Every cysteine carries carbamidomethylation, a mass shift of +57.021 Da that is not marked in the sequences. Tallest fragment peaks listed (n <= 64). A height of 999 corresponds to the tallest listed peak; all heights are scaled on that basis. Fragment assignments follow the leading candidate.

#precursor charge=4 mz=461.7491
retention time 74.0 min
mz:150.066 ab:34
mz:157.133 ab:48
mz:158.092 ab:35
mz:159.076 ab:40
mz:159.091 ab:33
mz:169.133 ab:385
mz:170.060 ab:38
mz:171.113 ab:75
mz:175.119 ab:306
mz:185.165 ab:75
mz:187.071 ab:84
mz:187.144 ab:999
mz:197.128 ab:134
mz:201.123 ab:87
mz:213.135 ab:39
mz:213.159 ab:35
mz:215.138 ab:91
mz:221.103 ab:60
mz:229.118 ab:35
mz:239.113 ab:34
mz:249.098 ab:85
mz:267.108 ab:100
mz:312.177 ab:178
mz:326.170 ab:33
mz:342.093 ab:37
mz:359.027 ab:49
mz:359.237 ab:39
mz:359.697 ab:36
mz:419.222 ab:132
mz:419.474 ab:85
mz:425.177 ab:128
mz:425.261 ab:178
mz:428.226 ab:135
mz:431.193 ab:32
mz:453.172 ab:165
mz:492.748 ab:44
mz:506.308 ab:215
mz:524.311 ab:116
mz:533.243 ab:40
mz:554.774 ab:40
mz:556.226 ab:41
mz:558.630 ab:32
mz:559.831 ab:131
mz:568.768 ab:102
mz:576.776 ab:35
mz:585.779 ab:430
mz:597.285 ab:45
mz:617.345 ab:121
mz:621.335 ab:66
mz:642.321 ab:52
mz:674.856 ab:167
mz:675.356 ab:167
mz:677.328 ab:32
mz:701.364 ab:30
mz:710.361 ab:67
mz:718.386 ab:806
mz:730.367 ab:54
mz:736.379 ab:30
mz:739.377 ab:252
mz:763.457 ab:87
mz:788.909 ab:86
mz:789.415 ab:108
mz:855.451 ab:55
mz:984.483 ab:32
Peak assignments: [(175.119, "y1"), (312.177, "y2"), (425.261, "y3"), (213.135, "y3 2+"), (763.457, "y7"), (524.311, "y9 2+"), (559.831, "y10 2+"), (617.345, "y11 2+"), (674.856, "y12 2+"), (739.377, "y13 2+"), (788.909, "y14 2+"), (558.630, "y15 3+"), (419.222, "y15 4+"), (171.113, "b2"), (710.361, "b14 2+"), (158.092, "y1-NH3"), (730.367, "y13-H2O 2+"), (701.364, "b14-H2O 2+"), (326.170, "internal PVE"), (556.226, "internal PVEDD"), (419.474, "y15 4+ iso1"), (675.356, "y12 2+ iso1"), (789.415, "y14 2+ iso1")]
Best hit: GLPVEDDAQRPGALLHR
Assignment confidence: 0.99
Mods: none
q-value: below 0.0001
Stretches of unproven order: G1-L2, Q9-R10, P11-L14
Another precursor seems to contribute: TLGEEHPDFAIR (3+), giving b2 215.138, y3 359.237, y4 506.308, y5 621.335, y6 718.386, y7 855.451, y8 984.483

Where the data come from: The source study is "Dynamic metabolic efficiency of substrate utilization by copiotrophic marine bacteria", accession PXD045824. The study covers Alteromonas macleodii and Ruegeria pomeroyi DSS-3. Experimental condition: strain: DSS-3; material: cells; medium: acetate. Digestion was done with trypsin. Spectra were acquired on Orbitrap Fusion.